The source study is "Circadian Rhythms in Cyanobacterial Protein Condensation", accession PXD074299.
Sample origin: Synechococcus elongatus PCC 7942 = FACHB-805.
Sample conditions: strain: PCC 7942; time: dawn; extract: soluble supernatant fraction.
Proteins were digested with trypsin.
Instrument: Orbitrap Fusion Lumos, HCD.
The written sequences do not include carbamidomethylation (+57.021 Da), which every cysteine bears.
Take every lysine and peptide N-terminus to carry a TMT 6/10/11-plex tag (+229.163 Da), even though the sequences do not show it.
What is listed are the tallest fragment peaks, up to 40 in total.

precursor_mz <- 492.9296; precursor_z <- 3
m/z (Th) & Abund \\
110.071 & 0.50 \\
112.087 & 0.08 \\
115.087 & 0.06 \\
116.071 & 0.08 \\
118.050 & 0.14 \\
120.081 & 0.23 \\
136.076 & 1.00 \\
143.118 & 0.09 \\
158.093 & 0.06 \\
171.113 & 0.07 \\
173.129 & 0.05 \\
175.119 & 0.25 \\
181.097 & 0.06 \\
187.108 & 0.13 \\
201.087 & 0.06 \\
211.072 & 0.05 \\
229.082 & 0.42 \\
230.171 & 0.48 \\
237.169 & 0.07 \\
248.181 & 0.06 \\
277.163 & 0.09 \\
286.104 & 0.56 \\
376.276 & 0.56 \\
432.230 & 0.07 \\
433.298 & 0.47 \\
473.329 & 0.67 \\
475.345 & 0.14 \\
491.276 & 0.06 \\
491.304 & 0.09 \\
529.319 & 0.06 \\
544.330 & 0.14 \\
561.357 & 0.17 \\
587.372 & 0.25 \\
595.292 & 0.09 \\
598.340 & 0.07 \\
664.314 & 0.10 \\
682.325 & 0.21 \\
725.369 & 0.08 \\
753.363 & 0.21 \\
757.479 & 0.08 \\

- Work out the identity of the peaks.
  {"y1 +K": 376.28, "y2 +G": 433.30, "y3 +Q": 561.36, "b2 +DS": 432.23, "b3 +Y": 595.29, "b4 +S": 682.33, "b5 +A": 753.36, "y3-17": 544.33, "b4-18": 664.31, "a5": 725.37, "immonium Y": 136.08, "cleaved tag": 230.17}

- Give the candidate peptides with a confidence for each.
  1. DSYSAYQGK - secure

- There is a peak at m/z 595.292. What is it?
  m/z: 595.292 | Ion: b3 | Description: the first 3 residues (DSY), charge 1+

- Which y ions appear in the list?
  y1, y2 and y3.

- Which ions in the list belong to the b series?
  b2, b3, b4 and b5.